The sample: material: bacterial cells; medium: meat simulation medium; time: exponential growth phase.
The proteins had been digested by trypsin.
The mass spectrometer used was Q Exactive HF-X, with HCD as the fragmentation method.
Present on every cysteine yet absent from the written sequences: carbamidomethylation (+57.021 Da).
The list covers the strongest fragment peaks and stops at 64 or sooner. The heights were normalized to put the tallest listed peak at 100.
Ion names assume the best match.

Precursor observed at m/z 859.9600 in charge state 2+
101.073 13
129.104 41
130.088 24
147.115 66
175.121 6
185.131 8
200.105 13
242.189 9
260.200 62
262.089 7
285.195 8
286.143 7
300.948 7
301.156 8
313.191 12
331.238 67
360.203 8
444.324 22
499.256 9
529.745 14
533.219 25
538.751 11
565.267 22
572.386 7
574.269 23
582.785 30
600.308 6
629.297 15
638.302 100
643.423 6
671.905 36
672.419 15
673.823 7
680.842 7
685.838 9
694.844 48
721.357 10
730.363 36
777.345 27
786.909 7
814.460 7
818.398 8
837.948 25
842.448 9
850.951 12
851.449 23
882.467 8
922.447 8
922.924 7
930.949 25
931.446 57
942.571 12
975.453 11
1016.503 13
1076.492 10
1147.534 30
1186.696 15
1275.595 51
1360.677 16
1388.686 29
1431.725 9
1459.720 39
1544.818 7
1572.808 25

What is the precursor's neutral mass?
Evaluating 2 × (m/z − 1.00728) gives 1717.905 Da.

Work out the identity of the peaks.
* 101.073 = imm. Q
* 129.104 = y1-H2O
* 130.088 = y1-NH3
* 147.115 = y1
* 185.131 = IA internal
* 200.105 = AQ internal
* 242.189 = y2-H2O
* 260.200 = y2
* 262.089 = b2
* 301.156 = TAQ internal
* 313.191 = AQI internal
* 331.238 = y3
* 444.324 = y4
* 499.256 = PTTAQ internal
* 529.745 = b9-H2O++
* 533.219 = b4
* 538.751 = b9++
* 565.267 = b10-H2O++
* 572.386 = y5
* 574.269 = b10++
* 629.297 = b11-H2O++
* 638.302 = b11++
* 643.423 = y6
* 671.905 = y12++
* 685.838 = b12-H2O++
* 694.844 = b12++
* 721.357 = b13-H2O++
* 730.363 = b13++
* 777.345 = b6
* 786.909 = b14++
* 850.951 = p-H2O++
* 851.449 = p-NH3++
* 942.571 = y9
* 975.453 = b8
* 1076.492 = b9
* 1147.534 = b10
* 1186.696 = y11
* 1275.595 = b11
* 1360.677 = a12
* 1388.686 = b12
* 1431.725 = a13
* 1459.720 = b13
* 1544.818 = a14
* 1572.808 = b14

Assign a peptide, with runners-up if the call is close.
TCDRPFPTTAQIALK
Match confidence: 0.99

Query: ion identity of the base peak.
You are looking at b11++ at m/z 638.302, which corresponds to the first 11 residues (TCDRPFPTTAQ), charge 2+.

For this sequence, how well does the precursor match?
The calculated m/z is 859.9483, so the error is +13.6 ppm.

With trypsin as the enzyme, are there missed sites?
Zero missed sites.